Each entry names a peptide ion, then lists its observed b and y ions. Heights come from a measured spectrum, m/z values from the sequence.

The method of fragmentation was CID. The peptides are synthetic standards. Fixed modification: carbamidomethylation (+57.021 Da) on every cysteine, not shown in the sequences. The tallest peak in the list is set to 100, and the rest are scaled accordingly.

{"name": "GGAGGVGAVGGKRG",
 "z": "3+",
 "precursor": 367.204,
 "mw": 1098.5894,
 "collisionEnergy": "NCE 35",
 "productMz": [115.050, 186.087, 209.132, 232.140, 237.643, 243.109, 287.177, 300.130, 322.696, 351.206, 360.235, 399.199, 400.741, 417.257, 429.251, 457.762, 474.278, 493.281, 512.786, 521.791, 573.347, 626.326, 644.384, 683.347, 740.369],
 "intensity": [2, 9, 1, 1, 1, 6, 1, 2, 1, 26, 1, 4, 10, 1, 42, 100, 1, 41, 1, 1, 1, 1, 1, 1, 1],
 "annotation": ["b2", "b3", "y4++", "y2", "y5++", "b4", "y6++", "b5", "y7++", "y8++", "y3", "b6", "y9++", "y4", "y10++", "y11++", "y5", "y12++", "b13++", "y13++", "y6", "b9", "y7", "b10", "b11"]}

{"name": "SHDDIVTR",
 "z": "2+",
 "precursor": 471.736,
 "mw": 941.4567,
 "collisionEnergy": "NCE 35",
 "productMz": [175.119, 225.098, 228.080, 276.167, 284.622, 302.177, 334.156, 340.125, 375.235, 384.680, 428.220, 455.152, 488.319, 568.236, 603.346, 667.305, 718.373, 768.352],
 "intensity": [6, 47, 1, 6, 1, 1, 1, 10, 10, 1, 44, 19, 16, 6, 22, 5, 100, 4],
 "annotation": ["y1", "b2", "b4++", "y2", "b5++", "y5++", "b6++", "b3", "y3", "b7++", "y7++", "b4", "y4", "b5", "y5", "b6", "y6", "b7"]}

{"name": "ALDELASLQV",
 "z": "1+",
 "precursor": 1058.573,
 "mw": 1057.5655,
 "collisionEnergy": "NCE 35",
 "productMz": [300.155, 359.229, 429.198, 446.261, 517.298, 542.282, 613.319, 630.382, 700.351, 759.425, 813.435, 874.452, 941.494, 987.536],
 "intensity": [1, 1, 6, 2, 6, 10, 28, 4, 40, 2, 100, 3, 93, 1],
 "annotation": ["b3", "y3", "b4", "y4", "y5", "b5", "b6", "y6", "b7", "y7", "b8", "y8", "b9", "y9"]}